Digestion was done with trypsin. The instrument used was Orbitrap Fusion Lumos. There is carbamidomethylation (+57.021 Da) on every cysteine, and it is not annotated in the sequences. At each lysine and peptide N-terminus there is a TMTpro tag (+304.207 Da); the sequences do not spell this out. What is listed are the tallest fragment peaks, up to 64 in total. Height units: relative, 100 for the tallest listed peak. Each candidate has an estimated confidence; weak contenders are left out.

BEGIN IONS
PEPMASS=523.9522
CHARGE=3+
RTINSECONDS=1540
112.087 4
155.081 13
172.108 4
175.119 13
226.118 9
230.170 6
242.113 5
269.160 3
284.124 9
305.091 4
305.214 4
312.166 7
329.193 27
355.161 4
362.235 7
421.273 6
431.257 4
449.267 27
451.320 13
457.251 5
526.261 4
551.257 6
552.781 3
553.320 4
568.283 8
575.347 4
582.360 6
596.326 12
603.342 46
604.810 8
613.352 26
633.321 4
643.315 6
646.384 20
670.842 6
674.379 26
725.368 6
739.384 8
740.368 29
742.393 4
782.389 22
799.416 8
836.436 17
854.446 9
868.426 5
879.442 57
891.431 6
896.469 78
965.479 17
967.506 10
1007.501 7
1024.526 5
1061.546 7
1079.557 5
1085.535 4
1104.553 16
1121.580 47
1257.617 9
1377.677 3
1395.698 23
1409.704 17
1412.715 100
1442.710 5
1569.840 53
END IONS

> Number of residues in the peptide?
Number of residues: 14.

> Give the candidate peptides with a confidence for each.
1. GSPGAPGEAGRPGR (99%)

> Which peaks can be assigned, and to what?
896.469 -> y_9; 879.442 -> y_9-NH3; 1569.840 -> precursor; 1121.580 -> y_12; 603.342 -> b_4; 449.267 -> b_2; 329.193 -> y_3; 613.352 -> y_6; 674.379 -> b_5; 782.389 -> y_8-NH3; 646.384 -> a_5; 1104.553 -> y_12-NH3; 155.081 -> internal-PG; 175.119 -> y_1; 596.326 -> y_6-NH3; 967.506 -> y_10; 284.124 -> internal-PGE; 226.118 -> internal-PGA; 568.283 -> internal-PGEAGR; 604.810 -> y_13(2+); 799.416 -> y_8; 1007.501 -> y_11-NH3; 312.166 -> y_3-NH3; 362.235 -> b_1; 725.368 -> y_7-NH3; 421.273 -> a_2; 1024.526 -> y_11; 242.113 -> internal-SPG; 431.257 -> b_2-H2O; 305.214 -> intact tag; 355.161 -> internal-APGE; 112.087 -> imm(R-NH3); 742.393 -> y_7; 575.347 -> a_4; 552.781 -> y_12-NH3(2+)

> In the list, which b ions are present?
b1, b2, b4 and b5.

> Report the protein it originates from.
Collagen alpha-2(IX) chain (Col9a2, Q07643), residues 640 to 653.

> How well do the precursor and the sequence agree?
The mass error is +0.2 ppm, as the calculated m/z is 523.9521.

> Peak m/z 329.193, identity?
The signal at m/z 329.193 is annotated y_3: the last 3 residues (PGR), charge 1+.